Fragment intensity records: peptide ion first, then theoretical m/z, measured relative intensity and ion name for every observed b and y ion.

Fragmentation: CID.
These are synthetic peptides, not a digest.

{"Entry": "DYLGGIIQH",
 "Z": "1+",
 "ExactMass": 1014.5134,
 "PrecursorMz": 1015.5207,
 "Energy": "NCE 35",
 "mz": [397.219,449.203,506.225,510.303,567.325,619.309,624.346,732.393,737.430,860.451,900.494],
 "intensity": [44,4,20,8,22,83,45,64,41,59,100],
 "ion": ["y3","b4","b5","y4","y5","b6","y6","b7","y7","b8","y8"]}

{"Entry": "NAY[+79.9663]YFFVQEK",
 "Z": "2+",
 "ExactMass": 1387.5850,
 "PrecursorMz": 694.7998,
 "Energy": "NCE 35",
 "mz": [276.155,399.213,404.214,429.117,503.282,592.180,602.260,637.778,650.351,739.249,797.419,886.317,960.483,985.386,1113.444,1203.512,1242.487,1274.549],
 "intensity": [5,4,26,30,36,29,3,33,82,34,52,22,96,34,8,100,10,2],
 "ion": ["y2","y6++","y3","b3","y4","b4","y8++","y9++","y5","b5","y6","b6","y7","b7","b8","y8","b9","y9"]}

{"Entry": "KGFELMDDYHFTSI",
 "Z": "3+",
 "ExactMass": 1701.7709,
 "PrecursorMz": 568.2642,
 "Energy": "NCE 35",
 "mz": [219.134,288.163,333.192,467.250,468.710,499.217,550.242,575.319,618.771,692.306,706.359,742.829,786.345,787.845,997.426],
 "intensity": [5,2,1,1,1,2,4,3,3,2,2,28,100,17,1],
 "ion": ["y2","b5++","b3","y4","b8++","y8++","b9++","b5","b10++","b11++","b6","b12++","b13++","y13++","y8"]}

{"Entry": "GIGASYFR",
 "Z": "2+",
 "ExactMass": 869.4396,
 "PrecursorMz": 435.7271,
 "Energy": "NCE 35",
 "mz": [171.113,175.119,228.134,299.171,322.187,350.674,386.203,407.216,485.251,549.267,572.283,643.320,700.341],
 "intensity": [21,1,5,18,4,2,7,1,10,2,35,6,100],
 "ion": ["b2","y1","b3","b4","y2","y6++","b5","y7++","y3","b6","y4","y5","y6"]}

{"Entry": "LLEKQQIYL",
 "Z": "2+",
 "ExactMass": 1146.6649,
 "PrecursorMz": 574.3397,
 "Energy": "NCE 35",
 "mz": [227.175,242.660,295.165,356.218,370.719,396.734,408.249,427.261,461.256,484.313,508.792,517.798,536.308,612.372,664.366,740.430,792.461,853.514,921.504,1016.578,1034.588],
 "intensity": [11,25,48,9,4,3,7,12,8,4,100,23,4,2,3,14,11,92,27,9,2],
 "ion": ["b2","b4++","y2","b3","b6++","y6++","y3","b7++","y7++","b4","b8++","y8++","y4","b5","y5","b6","y6","b7","y7","b8","y8"]}

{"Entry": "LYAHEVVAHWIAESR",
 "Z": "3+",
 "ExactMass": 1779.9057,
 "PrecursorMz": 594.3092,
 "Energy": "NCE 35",
 "mz": [175.119,262.151,277.155,348.192,357.184,381.201,391.194,406.719,449.730,462.231,485.251,510.767,534.783,575.315,584.317,603.806,614.293,648.838,660.348,695.867,713.362,717.368,752.886,760.388,761.394,812.430,834.418,883.467,898.453,969.490,1020.526,1068.558,1167.627,1296.670],
 "intensity": [1,31,11,4,1,3,6,2,15,37,18,33,9,64,23,14,7,28,20,15,5,52,100,41,71,6,15,27,12,7,11,3,2,1],
 "ion": ["y1","y2","b2","b3","b6++","y6++","y3","b7++","y7++","y4","b4","b9++","y9++","y5","y10++","b10++","b5","y11++","b11++","b12++","b6","y12++","y13++","b13++","y6","b7","y14++","b8","y7","y8","b9","y9","y10","y11"]}

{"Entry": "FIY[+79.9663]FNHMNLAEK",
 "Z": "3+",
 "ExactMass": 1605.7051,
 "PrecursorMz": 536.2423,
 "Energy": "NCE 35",
 "mz": [261.160,347.193,421.713,451.683,460.277,478.735,504.189,517.204,552.269,574.320,666.286,673.784,705.360,730.326,765.301],
 "intensity": [5,1,2,10,1,3,4,8,2,5,3,100,4,14,1],
 "ion": ["b2","y3","y7++","b6++","y4","y8++","b3","b7++","y9++","y5","b10++","y10++","y6","y11++","b5"]}

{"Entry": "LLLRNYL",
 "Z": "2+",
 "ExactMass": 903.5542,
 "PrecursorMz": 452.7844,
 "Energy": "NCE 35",
 "mz": [132.102,227.175,295.165,339.700,340.259,387.237,396.242,409.208,496.361,565.309,610.404,678.393,773.467,791.477],
 "intensity": [2,29,5,2,3,22,2,2,4,10,4,100,23,7],
 "ion": ["y1","b2","y2","y5++","b3","b6++","y6++","y3","b4","y4","b5","y5","b6","y6"]}

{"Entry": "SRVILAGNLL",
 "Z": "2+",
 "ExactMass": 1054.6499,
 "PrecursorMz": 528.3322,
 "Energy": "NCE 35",
 "mz": [245.186,285.192,406.243,416.250,456.293,462.785,487.287,569.377,600.372,640.414,697.436,713.456,811.478,812.524,924.562],
 "intensity": [5,3,12,8,12,100,9,13,9,20,2,1,21,8,7],
 "ion": ["y2","b5++","b8++","y4","b4","b9++","y5","b5","y6","b6","b7","y7","b8","y8","b9"]}

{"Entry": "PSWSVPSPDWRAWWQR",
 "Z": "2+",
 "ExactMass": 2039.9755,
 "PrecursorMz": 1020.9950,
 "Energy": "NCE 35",
 "mz": [557.272,683.831,742.863,746.373,835.913,869.910,928.953,933.939,953.436,972.469,1088.554,1484.718,1866.871],
 "intensity": [2,100,3,3,1,1,1,4,11,2,24,2,2],
 "ion": ["b5","b12++","y11++","y5","y13++","b14++","y14++","b15++","b9","y15++","y7","y11","b15"]}

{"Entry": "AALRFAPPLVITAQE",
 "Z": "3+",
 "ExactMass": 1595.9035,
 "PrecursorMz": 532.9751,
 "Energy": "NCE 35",
 "mz": [256.166,276.119,315.690,347.156,364.216,412.267,448.204,469.285,518.819,559.335,561.288,575.361,625.885,630.372,660.356,661.403,671.380,725.432,727.425,763.440,773.440,870.493,937.562,967.546,1036.630,1149.714],
 "intensity": [1,5,4,3,12,13,20,38,100,2,17,24,36,32,13,28,2,83,6,2,3,4,7,2,6,3],
 "ion": ["b3","y2","b6++","y3","b7++","b4","y4","b9++","b10++","b5","y5","b11++","b12++","b6","y6","b13++","y12++","b14++","b7","y14++","y7","y8","b9","y9","b10","b11"]}

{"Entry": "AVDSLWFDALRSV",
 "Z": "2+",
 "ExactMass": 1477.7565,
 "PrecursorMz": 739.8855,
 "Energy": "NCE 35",
 "mz": [286.140,361.219,373.172,474.303,486.256,545.341,637.830,654.833,660.367,672.335,681.346,704.367,807.436,819.404,934.430,993.515,1005.468,1106.599,1118.552,1193.631,1274.653,1308.658],
 "intensity": [1,20,2,9,11,8,100,5,16,34,45,2,24,10,6,35,7,2,20,2,22,3],
 "ion": ["b3","y3","b4","y4","b5","y5","b11++","y11++","y6","b6","b12++","y12++","y7","b7","b8","y8","b9","y9","b10","y10","b11","y11"]}

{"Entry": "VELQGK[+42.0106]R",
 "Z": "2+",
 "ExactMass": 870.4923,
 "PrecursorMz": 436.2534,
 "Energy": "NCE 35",
 "mz": [175.119,229.118,322.198,342.202,345.224,386.719,402.246,470.261,530.305,643.389,697.388,772.431],
 "intensity": [4,57,32,16,2,4,43,10,41,100,4,5],
 "ion": ["y1","b2","y5++","b3","y2","y6++","y3","b4","y4","y5","b6","y6"]}

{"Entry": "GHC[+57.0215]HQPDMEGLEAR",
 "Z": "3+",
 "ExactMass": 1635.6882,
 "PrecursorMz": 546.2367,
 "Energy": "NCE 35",
 "mz": [175.119,178.063,195.088,246.156,310.622,355.118,359.148,375.199,403.197,416.661,460.711,482.182,488.283,492.177,509.237,573.266,575.214,620.236,631.756,641.796,674.347,696.277,717.289,721.811,731.796,805.387,832.315,920.414,963.356,1017.467],
 "intensity": [9,4,17,70,30,9,9,26,9,74,9,74,22,43,100,9,26,78,22,9,65,70,4,96,9,65,13,13,4,30],
 "ion": ["y1","b3++","b2","y2","b5++","b3","b6++","y3","y7++","b7++","y8++","b8++","y4","b4","y9++","y10++","b10++","b5","b11++","y11++","y6","b12++","b6","y12++","b13++","y7","b7","y8","b8","y9"]}